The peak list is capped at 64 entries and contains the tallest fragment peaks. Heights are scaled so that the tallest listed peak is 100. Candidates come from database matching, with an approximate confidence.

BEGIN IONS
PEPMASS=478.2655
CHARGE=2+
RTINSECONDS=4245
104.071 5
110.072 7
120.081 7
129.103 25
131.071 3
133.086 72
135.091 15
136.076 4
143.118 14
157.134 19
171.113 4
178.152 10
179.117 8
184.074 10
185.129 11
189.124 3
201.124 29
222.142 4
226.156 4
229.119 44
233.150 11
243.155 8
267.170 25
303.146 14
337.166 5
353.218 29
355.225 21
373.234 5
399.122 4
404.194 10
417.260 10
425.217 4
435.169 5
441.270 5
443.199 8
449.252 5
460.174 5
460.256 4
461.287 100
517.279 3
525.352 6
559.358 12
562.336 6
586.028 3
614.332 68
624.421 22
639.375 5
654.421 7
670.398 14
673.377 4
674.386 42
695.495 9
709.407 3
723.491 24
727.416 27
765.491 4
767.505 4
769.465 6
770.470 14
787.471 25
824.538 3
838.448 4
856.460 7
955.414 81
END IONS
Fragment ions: 303.146 -> y2; 404.194 -> y3; 517.279 -> y4; 614.332 -> y5; 727.416 -> y6; 856.460 -> y7; 229.119 -> b2; 709.407 -> y6-H2O; 838.448 -> y7-H2O; 201.124 -> a2; 449.252 -> internal-PLTH; 110.072 -> imm H; 120.081 -> imm F
Sequences that fit:
#1 VELPLTHF (confident, 99%)
Formula: C46H70N10O12; Calculated mass: 954.5175 Da; Mass error: -1.1 ppm; Backbone bonds with an ion: 6 of 7; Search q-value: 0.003; Taxon: Homo sapiens; Observed mass: 954.516 Da

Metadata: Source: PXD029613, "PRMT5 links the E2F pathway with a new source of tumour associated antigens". The sample under study is from Homo sapiens. Conditions of this sample: strain: HCT116; material: colon cancer cells. Proteolytic digestion was not part of the sample preparation. Instrument | Orbitrap Fusion Lumos.